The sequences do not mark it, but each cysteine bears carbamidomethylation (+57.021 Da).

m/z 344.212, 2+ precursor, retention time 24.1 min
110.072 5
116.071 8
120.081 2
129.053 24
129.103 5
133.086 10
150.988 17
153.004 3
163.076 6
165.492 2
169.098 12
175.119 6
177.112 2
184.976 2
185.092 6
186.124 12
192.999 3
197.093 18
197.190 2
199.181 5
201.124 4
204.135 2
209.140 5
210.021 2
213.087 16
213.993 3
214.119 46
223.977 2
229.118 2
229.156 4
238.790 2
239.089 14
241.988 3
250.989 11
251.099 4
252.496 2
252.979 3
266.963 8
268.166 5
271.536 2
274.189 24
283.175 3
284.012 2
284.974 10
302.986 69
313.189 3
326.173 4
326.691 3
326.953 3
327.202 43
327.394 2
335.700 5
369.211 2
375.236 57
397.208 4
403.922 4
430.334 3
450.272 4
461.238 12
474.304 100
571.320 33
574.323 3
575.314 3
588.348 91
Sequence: VNVTVR
Reliability: secure
Alternatives: none
Elemental formula: C29H54N10O9 | Calculated mass: 686.4075 Da | Explained intensity: 52% | Stretches of unproven order: none
Identified fragments: 175.119 y1, 186.124 a2, 197.093 b2-NH3, 201.124 internal-VT, 214.119 b2, 274.189 y2, 313.189 b3, 335.700 precursor-NH3++, 375.236 y3, 397.208 b4-NH3, 474.304 y4, 571.320 y5-NH3, 588.348 y5

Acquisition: The sample analysed here came from Homo sapiens. Enzyme: trypsin. The experiment used HCD for fragmentation.